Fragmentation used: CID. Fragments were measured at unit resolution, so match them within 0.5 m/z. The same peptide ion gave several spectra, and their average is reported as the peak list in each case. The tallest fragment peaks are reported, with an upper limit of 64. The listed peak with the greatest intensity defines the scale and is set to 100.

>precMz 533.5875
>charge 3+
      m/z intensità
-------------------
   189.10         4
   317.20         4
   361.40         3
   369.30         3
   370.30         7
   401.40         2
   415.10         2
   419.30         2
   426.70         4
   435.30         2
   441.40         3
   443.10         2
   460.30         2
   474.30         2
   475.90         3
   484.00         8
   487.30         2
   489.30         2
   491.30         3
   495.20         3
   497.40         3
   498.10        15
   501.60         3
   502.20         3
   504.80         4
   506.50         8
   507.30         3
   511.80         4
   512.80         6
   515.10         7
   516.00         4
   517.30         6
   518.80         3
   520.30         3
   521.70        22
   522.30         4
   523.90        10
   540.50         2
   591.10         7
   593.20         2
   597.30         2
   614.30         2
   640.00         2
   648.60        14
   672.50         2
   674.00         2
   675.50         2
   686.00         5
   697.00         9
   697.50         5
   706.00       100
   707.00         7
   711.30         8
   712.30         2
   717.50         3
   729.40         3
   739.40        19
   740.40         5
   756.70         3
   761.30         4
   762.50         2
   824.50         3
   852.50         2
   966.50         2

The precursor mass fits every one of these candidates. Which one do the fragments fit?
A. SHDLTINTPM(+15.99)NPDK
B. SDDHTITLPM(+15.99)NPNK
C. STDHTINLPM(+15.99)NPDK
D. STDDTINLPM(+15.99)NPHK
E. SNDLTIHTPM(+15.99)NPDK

D. Matched b and y ions per candidate: 3 for A, 3 for B, 6 for C, 15 for D and 4 for E.

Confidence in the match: 0.99
Ions assigned: y12++ (706.00); y6 (739.40); y11++ (648.60); y12-H2O++ (697.00); y8++ (484.00); y6 isotope (740.40); b2 (189.10); b5-H2O (502.20); y4 (495.20); b5 (520.30); y9++ (540.50); y8 (966.50); y7 (852.50)